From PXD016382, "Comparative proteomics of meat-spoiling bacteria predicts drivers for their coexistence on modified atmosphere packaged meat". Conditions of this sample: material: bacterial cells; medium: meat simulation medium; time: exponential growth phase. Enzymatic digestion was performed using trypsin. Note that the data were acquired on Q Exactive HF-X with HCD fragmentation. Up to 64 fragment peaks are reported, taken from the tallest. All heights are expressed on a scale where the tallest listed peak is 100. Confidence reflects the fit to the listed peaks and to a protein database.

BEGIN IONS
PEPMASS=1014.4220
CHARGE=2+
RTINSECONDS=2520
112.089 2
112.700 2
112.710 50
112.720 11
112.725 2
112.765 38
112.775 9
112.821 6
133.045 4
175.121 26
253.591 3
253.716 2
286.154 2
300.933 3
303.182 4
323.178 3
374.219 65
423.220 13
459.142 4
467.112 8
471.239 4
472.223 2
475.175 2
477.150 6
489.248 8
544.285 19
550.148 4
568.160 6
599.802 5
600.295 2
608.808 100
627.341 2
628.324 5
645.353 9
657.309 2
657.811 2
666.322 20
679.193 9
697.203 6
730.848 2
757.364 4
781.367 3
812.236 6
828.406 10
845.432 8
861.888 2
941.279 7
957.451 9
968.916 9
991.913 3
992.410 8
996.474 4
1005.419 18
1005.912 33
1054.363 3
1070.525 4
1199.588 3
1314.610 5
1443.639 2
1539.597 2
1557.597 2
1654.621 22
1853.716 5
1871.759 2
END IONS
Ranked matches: no peptide assigned